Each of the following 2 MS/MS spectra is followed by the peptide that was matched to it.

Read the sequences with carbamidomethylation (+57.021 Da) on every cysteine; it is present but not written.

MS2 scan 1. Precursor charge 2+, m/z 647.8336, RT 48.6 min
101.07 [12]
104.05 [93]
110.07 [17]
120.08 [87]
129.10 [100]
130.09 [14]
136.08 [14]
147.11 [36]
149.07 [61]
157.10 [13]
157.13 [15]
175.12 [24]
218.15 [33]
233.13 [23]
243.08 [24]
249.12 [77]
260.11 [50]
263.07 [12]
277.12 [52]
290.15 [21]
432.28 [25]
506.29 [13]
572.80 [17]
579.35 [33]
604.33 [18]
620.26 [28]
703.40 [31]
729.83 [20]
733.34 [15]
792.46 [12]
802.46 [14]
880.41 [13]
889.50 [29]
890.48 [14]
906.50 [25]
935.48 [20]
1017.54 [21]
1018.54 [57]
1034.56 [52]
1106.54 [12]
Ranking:
- FEESVVNTELK: very likely, 90%
Monoisotopic mass: 1293.6452 Da
Matched intensity: 41%
Protein match: Phospholipase A-2-activating protein (100122476, A0A7M7G7F3)
Residues: 313-323
Precursor neutral mass: 1293.653 Da
Fragment ions:
| m/z | ion |
|---|---|
| 129.10 | y(1)-H2O |
| 120.08 | Imm-F |
| 249.12 | a(2) |
| 1018.54 | y(9) |
| 277.12 | b(2) |
| 147.11 | y(1) |
| 703.40 | y(6) |
| 889.50 | y(8) |
| 604.33 | y(5) |
| 802.46 | y(7) |
| 130.09 | y(1)-NH3 |
Probable co-eluting peptide: MQQNNVFTIAK, 2+, precursor 647.33. Ions: y(2) 218.15, b(2) 260.11, y(4) 432.28, y(5) 579.35, y(7) 792.46, y(8) 906.50, y(9) 1034.56

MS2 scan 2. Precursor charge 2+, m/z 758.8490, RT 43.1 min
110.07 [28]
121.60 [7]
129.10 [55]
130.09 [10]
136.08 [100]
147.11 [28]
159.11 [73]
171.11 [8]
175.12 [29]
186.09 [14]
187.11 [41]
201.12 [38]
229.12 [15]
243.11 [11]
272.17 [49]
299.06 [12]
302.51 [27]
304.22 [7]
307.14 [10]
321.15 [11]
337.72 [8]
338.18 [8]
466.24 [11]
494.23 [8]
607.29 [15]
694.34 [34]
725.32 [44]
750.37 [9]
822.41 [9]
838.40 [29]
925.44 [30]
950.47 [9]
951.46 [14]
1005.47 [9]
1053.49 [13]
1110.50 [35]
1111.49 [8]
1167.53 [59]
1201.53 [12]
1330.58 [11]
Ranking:
- GGAYGGGASLGSDGSFR isolated at M+1: very likely, 90%
- SVESYENTIM[Oxidation]EAK: long shot, 10%
Monoisotopic mass: 1514.6750 Da
Matched intensity: 41%
Precursor neutral mass: 1515.683 Da (M+1 peak)
Fragment ions, taking the likeliest candidate:
| m/z | ion |
|---|---|
| 136.08 | Imm-Y |
| 1167.53 | y(13) |
| 725.32 | y(7) |
| 1110.50 | y(12) |
| 925.44 | y(9) |
| 175.12 | y(1) |
| 838.40 | y(8) |
| 186.09 | b(3) |
| 1053.49 | y(11) |
| 243.11 | int GGGA |
| 466.24 | y(4) |
| 1330.58 | y(14) |

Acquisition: Source organism: Nasonia vitripennis. Proteolytic enzyme: trypsin. Recorded on Q Exactive HF.